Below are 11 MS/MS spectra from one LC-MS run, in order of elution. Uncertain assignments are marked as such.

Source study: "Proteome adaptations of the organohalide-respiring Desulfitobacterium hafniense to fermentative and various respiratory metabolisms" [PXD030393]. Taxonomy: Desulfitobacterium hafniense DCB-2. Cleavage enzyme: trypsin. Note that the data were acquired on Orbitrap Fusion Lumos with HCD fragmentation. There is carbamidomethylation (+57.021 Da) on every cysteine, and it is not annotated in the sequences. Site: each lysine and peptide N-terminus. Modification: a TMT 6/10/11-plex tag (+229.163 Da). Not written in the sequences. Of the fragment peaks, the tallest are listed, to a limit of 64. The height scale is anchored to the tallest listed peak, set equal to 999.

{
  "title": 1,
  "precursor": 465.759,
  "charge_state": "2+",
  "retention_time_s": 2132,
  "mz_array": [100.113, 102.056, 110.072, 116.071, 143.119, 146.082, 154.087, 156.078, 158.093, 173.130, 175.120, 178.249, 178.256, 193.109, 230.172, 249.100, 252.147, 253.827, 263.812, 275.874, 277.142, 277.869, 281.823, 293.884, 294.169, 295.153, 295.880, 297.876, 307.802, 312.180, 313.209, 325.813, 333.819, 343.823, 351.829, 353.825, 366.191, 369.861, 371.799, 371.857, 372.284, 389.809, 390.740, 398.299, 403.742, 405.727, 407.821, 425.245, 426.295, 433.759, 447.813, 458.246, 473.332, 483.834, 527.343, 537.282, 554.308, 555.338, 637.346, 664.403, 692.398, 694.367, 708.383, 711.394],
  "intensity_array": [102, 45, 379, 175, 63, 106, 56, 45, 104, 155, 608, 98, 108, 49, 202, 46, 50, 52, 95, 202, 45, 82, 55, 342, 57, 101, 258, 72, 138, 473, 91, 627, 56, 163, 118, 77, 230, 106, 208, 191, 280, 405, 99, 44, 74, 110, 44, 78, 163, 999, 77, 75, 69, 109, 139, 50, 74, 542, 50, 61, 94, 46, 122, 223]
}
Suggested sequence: none found

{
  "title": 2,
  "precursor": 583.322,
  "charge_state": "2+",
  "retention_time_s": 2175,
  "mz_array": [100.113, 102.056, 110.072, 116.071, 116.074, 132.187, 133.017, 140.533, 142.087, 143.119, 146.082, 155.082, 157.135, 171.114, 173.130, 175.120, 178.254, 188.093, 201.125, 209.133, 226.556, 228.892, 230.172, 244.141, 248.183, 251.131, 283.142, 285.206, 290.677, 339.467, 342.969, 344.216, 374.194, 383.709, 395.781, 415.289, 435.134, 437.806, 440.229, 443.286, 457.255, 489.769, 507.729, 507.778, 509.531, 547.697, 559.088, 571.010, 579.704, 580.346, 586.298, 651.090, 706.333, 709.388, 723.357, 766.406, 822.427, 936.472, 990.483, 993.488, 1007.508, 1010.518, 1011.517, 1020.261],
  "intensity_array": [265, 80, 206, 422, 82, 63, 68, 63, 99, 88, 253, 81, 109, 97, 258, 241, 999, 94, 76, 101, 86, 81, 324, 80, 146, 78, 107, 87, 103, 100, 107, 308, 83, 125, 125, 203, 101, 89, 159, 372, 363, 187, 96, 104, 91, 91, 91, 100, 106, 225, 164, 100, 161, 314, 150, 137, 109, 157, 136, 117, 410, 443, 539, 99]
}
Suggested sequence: unknown

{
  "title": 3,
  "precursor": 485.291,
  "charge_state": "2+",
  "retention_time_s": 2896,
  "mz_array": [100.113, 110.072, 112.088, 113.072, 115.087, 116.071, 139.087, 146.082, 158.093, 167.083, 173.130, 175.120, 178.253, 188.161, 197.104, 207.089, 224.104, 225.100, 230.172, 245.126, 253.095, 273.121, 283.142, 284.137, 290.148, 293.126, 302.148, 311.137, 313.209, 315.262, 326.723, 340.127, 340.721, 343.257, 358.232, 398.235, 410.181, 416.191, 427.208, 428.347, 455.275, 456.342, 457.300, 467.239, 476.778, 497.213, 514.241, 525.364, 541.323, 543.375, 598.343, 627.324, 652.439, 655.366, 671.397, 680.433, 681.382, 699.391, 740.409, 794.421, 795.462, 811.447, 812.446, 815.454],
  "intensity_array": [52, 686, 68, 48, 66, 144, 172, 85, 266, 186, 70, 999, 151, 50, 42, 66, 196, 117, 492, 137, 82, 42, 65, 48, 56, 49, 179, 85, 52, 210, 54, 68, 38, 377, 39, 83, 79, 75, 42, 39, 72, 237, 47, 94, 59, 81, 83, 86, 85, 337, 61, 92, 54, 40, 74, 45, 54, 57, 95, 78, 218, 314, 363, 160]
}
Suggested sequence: no confident match

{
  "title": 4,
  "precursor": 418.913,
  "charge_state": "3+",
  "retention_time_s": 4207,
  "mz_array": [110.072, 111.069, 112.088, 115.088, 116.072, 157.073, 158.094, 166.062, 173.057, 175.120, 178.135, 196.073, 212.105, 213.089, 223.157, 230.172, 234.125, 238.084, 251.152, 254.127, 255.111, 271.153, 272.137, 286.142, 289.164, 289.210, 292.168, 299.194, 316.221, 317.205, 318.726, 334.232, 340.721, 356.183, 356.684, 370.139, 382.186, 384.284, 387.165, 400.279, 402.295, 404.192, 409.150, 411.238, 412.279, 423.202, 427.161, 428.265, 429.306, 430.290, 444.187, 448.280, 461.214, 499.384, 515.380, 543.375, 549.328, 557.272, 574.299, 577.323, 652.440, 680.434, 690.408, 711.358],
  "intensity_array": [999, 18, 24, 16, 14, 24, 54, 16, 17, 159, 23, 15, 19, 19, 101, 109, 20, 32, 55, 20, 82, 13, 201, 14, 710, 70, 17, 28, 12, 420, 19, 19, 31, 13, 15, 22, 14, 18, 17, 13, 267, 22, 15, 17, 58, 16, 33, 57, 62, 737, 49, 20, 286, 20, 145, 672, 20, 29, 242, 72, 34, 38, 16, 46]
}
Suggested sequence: SILHIGDNR picked at isotope +1
Assignment confidence: probable
Calculated mass: 1252.7091 Da
Ion assignments:
  110.072 immonium H
  112.088 immonium R-NH3
  158.094 y1-NH3
  173.057 int GD
  175.120 y1
  223.157 int LH-CO
  230.172 intact tag
  251.152 int LH
  271.153 y2-H2O
  272.137 y2-NH3
  286.142 int IGD
  289.164 y2
  289.210 a1
  317.205 b1
  340.721 b4 2+
  356.183 y6 2+
  356.684 y6 2+ M+1
  387.165 y3-NH3
  402.295 a2
  404.192 y3
  412.279 b2-H2O
  423.202 int HIGD
  430.290 b2
  444.187 y4-NH3
  461.214 y4
  515.380 a3
  543.375 b3
  557.272 y5-NH3
  574.299 y5
  652.440 a4
  680.434 b4
  711.358 y6

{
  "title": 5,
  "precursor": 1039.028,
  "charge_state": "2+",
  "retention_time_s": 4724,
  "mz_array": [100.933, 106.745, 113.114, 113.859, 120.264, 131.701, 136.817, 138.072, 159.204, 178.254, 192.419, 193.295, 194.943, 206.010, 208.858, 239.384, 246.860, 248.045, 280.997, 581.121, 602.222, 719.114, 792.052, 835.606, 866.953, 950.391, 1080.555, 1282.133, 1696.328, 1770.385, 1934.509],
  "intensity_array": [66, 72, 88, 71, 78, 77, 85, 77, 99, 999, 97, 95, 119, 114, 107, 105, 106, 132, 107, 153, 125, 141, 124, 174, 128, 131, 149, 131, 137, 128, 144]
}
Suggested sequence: no reliable match

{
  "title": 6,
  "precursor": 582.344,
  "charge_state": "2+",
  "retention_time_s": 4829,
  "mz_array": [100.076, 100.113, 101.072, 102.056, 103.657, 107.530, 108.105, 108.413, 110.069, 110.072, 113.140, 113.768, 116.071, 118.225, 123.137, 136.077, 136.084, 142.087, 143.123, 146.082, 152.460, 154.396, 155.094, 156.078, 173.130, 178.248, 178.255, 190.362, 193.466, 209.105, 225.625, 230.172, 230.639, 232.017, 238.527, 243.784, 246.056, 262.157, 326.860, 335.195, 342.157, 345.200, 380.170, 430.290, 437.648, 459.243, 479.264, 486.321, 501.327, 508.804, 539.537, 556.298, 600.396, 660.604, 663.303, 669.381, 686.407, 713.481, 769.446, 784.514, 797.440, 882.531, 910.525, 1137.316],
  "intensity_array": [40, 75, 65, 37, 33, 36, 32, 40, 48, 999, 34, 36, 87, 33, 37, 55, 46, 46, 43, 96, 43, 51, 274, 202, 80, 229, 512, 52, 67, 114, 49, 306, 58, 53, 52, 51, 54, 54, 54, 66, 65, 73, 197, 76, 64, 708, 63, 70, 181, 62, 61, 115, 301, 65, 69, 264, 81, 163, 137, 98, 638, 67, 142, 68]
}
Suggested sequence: unknown

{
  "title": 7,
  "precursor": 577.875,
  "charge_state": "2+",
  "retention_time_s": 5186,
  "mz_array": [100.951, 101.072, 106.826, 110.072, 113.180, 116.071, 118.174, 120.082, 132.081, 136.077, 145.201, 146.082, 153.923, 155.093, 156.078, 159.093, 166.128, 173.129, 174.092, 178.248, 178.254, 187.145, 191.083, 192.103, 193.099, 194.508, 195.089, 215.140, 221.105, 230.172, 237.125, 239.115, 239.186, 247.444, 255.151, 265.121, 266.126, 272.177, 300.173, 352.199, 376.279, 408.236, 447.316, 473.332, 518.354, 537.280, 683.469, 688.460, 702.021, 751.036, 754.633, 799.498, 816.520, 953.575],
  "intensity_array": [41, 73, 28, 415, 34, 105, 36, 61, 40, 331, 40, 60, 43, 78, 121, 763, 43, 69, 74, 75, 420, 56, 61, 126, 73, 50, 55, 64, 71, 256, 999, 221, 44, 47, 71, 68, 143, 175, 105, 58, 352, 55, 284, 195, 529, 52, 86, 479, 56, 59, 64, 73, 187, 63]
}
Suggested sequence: none found

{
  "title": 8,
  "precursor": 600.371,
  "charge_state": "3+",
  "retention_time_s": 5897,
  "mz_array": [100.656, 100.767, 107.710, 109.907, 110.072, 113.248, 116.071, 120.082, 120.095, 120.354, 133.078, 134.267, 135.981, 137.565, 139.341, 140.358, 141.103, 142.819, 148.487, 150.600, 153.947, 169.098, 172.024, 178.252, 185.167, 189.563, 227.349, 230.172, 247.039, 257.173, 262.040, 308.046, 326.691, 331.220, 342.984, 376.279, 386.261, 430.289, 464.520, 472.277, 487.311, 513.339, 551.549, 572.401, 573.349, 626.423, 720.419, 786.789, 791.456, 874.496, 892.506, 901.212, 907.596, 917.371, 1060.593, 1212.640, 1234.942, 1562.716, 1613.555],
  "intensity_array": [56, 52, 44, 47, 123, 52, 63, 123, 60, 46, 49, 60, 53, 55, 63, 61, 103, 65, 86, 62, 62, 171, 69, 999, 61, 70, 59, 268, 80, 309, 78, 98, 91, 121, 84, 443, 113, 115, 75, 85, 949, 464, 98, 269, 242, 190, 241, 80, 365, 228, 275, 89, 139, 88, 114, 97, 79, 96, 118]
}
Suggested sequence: ELTFATPAILHK
Assignment confidence: confident
Calculated mass: 1798.0759 Da
Ion assignments:
  110.072 immonium H
  120.082 immonium F
  230.172 intact tag
  257.173 y2 2+
  331.220 a1
  376.279 y1
  513.339 y2
  573.349 b3
  626.423 y3
  720.419 b4
  791.456 b5
  874.496 b6-H2O
  892.506 b6
  907.596 y6
  1060.593 b8

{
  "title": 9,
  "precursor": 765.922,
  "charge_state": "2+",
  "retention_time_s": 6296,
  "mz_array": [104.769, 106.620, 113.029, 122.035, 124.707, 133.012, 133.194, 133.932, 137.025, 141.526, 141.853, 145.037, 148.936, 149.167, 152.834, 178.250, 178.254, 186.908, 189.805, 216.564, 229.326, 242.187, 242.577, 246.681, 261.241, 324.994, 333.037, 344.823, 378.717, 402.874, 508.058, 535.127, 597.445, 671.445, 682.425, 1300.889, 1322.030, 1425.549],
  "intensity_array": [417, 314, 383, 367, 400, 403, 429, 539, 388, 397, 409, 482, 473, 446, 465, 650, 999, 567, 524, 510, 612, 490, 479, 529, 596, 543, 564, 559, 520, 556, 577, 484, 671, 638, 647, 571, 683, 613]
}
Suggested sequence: unassigned

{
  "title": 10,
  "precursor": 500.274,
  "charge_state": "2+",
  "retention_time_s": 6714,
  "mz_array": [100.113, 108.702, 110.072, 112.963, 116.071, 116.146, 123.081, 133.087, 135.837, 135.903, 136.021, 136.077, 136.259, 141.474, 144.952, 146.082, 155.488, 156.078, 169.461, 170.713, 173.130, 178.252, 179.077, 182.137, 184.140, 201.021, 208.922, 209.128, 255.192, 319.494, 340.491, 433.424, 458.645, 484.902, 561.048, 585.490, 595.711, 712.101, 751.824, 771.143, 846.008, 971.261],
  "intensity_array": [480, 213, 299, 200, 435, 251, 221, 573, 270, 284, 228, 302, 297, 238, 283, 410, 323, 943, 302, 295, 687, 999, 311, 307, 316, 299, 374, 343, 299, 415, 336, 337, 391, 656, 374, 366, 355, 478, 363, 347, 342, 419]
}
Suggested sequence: unassigned

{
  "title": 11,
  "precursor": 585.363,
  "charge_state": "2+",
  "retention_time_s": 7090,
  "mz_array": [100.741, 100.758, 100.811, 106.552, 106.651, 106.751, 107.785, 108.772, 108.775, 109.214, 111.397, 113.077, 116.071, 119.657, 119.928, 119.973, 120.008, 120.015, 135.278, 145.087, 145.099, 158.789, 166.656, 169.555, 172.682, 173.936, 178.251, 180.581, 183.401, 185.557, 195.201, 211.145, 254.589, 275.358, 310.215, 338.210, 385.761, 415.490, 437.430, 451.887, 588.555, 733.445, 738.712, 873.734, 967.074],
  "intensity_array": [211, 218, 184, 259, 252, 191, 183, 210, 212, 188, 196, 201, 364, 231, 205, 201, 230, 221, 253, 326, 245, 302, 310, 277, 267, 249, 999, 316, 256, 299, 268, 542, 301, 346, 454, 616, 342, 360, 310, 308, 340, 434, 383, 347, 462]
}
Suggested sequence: not identified